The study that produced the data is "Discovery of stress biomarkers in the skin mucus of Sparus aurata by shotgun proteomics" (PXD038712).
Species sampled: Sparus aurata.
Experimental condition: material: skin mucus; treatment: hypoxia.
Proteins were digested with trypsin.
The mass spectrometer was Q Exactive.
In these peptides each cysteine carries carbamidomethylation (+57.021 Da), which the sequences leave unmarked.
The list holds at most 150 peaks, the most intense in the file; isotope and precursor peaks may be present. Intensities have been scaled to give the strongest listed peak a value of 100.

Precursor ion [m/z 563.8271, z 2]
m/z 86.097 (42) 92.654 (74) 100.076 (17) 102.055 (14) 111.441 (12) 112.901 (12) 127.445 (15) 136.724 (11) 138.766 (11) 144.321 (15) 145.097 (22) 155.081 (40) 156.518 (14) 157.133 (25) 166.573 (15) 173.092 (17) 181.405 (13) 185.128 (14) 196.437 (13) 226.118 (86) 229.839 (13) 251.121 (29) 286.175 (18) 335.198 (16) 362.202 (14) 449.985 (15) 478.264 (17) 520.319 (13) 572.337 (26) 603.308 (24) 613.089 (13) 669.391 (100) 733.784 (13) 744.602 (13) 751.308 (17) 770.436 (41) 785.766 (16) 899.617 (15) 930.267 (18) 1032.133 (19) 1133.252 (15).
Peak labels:
362.20 y3 +SQK
572.34 y5 +PL
669.39 y6 +P
335.20 y6^2
770.44 y7 +T
173.09 b2 +AT
155.08 b2-H2O
226.12 b3-H2O
145.10 a2
157.13 int. AI-CO
185.13 int. AI
286.18 int. TAI
86.10 L/I immonium
Best match: ATAITPPLSQK
Certainty: high
Not ruled out: none close
Modified residues: none; Monoisotopic mass: 1125.6394 Da; Mass error: +0.2 ppm; Bond coverage: 5 of 10; From protein: Programmed cell death 6-interacting protein (pdcd6ip, A0A671U1Q6); Location: 339-349; Residues the ladder does not order: A1-T2, A3-I4, P7-L8, S9-K11